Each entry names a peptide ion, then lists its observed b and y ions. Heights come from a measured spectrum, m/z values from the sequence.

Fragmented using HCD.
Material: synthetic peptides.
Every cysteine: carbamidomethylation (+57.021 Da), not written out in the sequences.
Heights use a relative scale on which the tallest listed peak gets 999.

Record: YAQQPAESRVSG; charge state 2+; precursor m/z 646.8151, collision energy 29
m/z 163.071: 10 y2; m/z 235.108: 100 b2; m/z 363.166: 160 b3; m/z 401.706: 90 y8++; m/z 418.241: 20 y4
m/z 491.225: 120 b4; m/z 505.273: 90 y5; m/z 529.765: 40 y10++; m/z 565.783: 20 b10++; m/z 609.299: 20 b11++
m/z 634.315: 40 y6; m/z 705.353: 60 y7; m/z 802.405: 999 y8; m/z 930.464: 180 y9; m/z 1058.522: 40 y10
m/z 1129.560: 20 y11

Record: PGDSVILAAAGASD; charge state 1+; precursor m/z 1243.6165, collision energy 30
m/z 270.108: 819 b3; m/z 357.140: 480 b4; m/z 456.209: 999 b5; m/z 569.293: 929 b6; m/z 682.377: 719 b7
m/z 753.414: 709 b8; m/z 824.451: 440 b9; m/z 895.488: 250 b10; m/z 952.510: 190 b11

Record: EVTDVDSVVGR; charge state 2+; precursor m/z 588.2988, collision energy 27
m/z 175.119: 20 y1; m/z 229.118: 220 b2; m/z 232.140: 180 y2; m/z 330.166: 40 b3; m/z 331.209: 180 y3
m/z 366.206: 10 y7++; m/z 430.277: 80 y4; m/z 445.193: 100 b4; m/z 474.243: 70 y9++; m/z 517.309: 320 y5
m/z 544.261: 30 b5; m/z 632.336: 999 y6; m/z 731.405: 370 y7; m/z 846.432: 370 y8; m/z 947.479: 849 y9

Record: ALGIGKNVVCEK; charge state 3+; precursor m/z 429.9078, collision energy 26
m/z 147.113: 30 y1; m/z 185.128: 120 b2; m/z 242.150: 30 b3; m/z 276.155: 30 y2; m/z 436.186: 110 y3
m/z 438.734: 30 y7++; m/z 467.245: 220 y8++; m/z 523.787: 70 y9++; m/z 535.254: 120 y4; m/z 552.298: 999 y10++
m/z 608.840: 90 y11++; m/z 634.323: 60 y5; m/z 654.393: 20 b7; m/z 748.366: 140 y6; m/z 876.461: 10 y7
m/z 933.482: 100 y8

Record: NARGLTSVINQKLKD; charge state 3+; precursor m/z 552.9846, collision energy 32
m/z 134.045: 130 y1; m/z 262.140: 380 y2; m/z 307.174: 70 b6++; m/z 342.188: 80 b3; m/z 350.690: 100 b7++
m/z 373.214: 110 y6++; m/z 375.224: 70 y3; m/z 400.225: 50 b8++; m/z 429.756: 200 y7++; m/z 456.767: 20 b9++
m/z 479.290: 60 y8++; m/z 503.319: 150 y4; m/z 512.294: 120 b5; m/z 522.806: 30 y9++; m/z 577.817: 20 b11++
m/z 613.342: 769 b6; m/z 631.377: 120 y5; m/z 641.865: 10 b12++; m/z 698.407: 200 b13++; m/z 700.374: 739 b7
m/z 745.420: 619 y6; m/z 762.454: 30 b14++; m/z 799.442: 999 b8; m/z 858.504: 360 y7; m/z 912.526: 160 b9
m/z 957.573: 30 y8; m/z 1026.569: 40 b10; m/z 1044.605: 20 y9; m/z 1154.628: 40 b11